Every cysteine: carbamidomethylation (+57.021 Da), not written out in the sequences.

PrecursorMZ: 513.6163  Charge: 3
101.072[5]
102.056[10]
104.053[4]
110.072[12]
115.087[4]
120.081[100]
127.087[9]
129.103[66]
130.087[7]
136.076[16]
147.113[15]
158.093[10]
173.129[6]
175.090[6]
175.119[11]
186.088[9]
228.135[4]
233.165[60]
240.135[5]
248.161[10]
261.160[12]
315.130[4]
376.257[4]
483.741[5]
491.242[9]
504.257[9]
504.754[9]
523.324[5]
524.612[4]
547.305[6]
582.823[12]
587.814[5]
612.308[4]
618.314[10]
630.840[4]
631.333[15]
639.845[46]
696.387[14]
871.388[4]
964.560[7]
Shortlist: {"FLNAENAQKFKTK": "near certain, 99%"}
Chemical formula: C70H111N19O20
Calculated mass: 1537.8253 Da
Mass error: +1.2 ppm
Backbone bonds with an ion: 9 of 12
From protein: Ran-specific GTPase-activating protein (RANBP1, P43487)
Position in protein: 142-154
Precursor neutral mass: 1537.827 Da
Stretches of unproven order: N6-K9
Peak labels: 120.081 (immonium F), 129.103 (y1-H2O), 233.165 (a2), 639.845 (y11(2+)), 631.333 (y11-NH3(2+)), 147.113 (y1), 696.387 (y12(2+)), 582.823 (y10(2+)), 261.160 (b2), 158.093 (internal NA-CO), 248.161 (y2), 102.056 (immonium E), 186.088 (internal NA), 130.087 (y1-NH3), 964.560 (y8), 547.305 (y9(2+)), 101.072 (immonium Q), 523.324 (y4), 871.388 (b8-NH3), 228.135 (internal LN), 630.840 (y11-H2O(2+)), 376.257 (y3), 315.130 (internal NAE)

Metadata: This sample is of Homo sapiens origin. The study develops serial RNA interactome capture (serIC), repeated oligo-dT purification of UV-crosslinked poly(A) RNA-protein complexes, and applies it to nuclei of proliferating K562 cells to define the nuclear RNA-binding proteome. UV-crosslinked samples are compared with non-crosslinked controls across several replicate experiments. Whole proteomes of nuclear and cytoplasmic fractions are also measured for protein abundance. Conditions of this sample: strain: K562; material: cytoplasmic fraction; extract: total protein; method: nanoLC-MS/MS Q Exactive Plus, data-dependent. Digested with trypsin. Precursor fragmentation: HCD.